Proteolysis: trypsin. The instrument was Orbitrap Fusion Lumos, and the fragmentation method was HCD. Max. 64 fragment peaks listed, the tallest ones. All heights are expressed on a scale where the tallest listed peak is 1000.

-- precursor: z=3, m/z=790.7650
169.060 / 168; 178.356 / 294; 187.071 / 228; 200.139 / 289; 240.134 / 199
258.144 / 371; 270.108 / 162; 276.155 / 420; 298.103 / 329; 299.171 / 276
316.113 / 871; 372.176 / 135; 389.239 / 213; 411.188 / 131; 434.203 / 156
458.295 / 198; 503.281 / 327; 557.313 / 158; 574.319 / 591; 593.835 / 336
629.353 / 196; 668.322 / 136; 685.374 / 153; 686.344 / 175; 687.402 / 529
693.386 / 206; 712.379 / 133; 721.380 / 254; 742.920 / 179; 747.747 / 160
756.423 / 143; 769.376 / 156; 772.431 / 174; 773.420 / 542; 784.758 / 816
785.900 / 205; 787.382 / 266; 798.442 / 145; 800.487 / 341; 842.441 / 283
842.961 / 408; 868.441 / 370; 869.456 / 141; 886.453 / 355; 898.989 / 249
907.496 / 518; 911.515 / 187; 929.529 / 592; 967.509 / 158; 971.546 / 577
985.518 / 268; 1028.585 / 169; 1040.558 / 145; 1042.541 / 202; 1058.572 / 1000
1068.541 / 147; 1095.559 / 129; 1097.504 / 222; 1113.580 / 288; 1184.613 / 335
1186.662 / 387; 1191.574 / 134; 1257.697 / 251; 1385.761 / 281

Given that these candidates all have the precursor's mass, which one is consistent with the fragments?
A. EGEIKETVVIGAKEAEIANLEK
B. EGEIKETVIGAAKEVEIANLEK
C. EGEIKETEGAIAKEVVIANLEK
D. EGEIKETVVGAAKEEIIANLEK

D, peptide EGEIKETVVGAAKEEIIANLEK. How many b and y ions does each candidate match? 19 for A, 16 for B, 14 for C and 29 for D.

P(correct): 99%
Annotation: b2-H2O at 169.060 | b2 at 187.071 | int. AK at 200.139 | y2-H2O at 258.144 | y2 at 276.155 | b3-H2O at 298.103 | int. IAN at 299.171 | b3 at 316.113 | int. EEI at 372.176 | y3 at 389.239 | b4-H2O at 411.188 | y4 at 503.281 | y5 at 574.319 | y10²⁺ at 593.835 | y11²⁺ at 629.353 | b6-H2O at 668.322 | y6 at 687.402 | y13²⁺ at 693.386 | b14-H2O²⁺ at 712.379 | b14²⁺ at 721.380 | y14²⁺ at 742.920 | y21³⁺ at 747.747 | b7-H2O at 769.376 | precursor-H2O³⁺ at 784.758 | b15²⁺ at 785.900 | b7 at 787.382 | y7 at 800.487 | b16²⁺ at 842.441 | b8-H2O at 868.441 | b8 at 886.453 | b17²⁺ at 898.989 | y17²⁺ at 907.496 | y8-H2O at 911.515 | y8 at 929.529 | b9-H2O at 967.509 | y18²⁺ at 971.546 | b9 at 985.518 | y9-H2O at 1040.558 | b10 at 1042.541 | y9 at 1058.572 | b11-H2O at 1095.559 | b11 at 1113.580 | b12 at 1184.613 | y10 at 1186.662 | y11 at 1257.697 | y13 at 1385.761